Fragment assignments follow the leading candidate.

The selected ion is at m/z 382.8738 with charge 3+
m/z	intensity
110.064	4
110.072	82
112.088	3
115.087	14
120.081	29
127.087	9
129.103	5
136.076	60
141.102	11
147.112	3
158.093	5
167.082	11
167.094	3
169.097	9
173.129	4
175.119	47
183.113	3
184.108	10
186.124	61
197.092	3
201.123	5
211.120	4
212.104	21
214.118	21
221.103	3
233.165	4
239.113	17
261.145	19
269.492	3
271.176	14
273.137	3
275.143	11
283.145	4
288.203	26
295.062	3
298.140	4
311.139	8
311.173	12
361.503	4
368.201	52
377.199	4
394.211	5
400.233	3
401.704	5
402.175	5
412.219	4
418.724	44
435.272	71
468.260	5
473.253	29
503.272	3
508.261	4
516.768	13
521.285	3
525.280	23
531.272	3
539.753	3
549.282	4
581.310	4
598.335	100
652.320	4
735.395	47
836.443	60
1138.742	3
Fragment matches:
- y1 +R, 175.119
- y2 +L, 288.203
- y3 +F, 435.272
- y4 +Y, 598.335
- y5 +H, 735.395
- y5++, 368.201
- y6 +T, 836.443
- y6++, 418.724
- y7++ +V, 468.260
- y8++ +N, 525.280
- b2 +PN, 212.104
- b3 +V, 311.173
- b4 +T, 412.219
- b5 +H, 549.282
- b5++, 275.143
- y1-NH3, 158.093
- y2-NH3, 271.176
- y4-NH3, 581.310
- y8-NH3++, 516.768
- b4-H2O, 394.211
- b5-H2O, 531.272
- a2, 184.108
- a5, 521.285
- precursor-NH3+++, 377.199
- VT-CO internal, 173.129
- VT-H2O internal, 183.113
- NV-CO internal, 186.124
- VT internal, 201.123
- TH-CO internal, 211.120
- NV internal, 214.118
- TH-H2O internal, 221.103
- TH internal, 239.113
- YF-CO internal, 283.145
- YF internal, 311.139
- THY internal, 402.175
- immonium H, 110.072
- immonium R-NH3, 112.088
- immonium F, 120.081
- immonium Y, 136.076
Call: PNVTHYFLR, confident
Mods: none
Elemental formula: C54H79N15O13
Monoisotopic mass: 1145.5982 Da
Error: +1.2 ppm
Share of listed intensity explained: 84%
Order not shown by the fragments: none

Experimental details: Species of origin: Homo sapiens. Proteins were digested with trypsin. Fragmentation | HCD.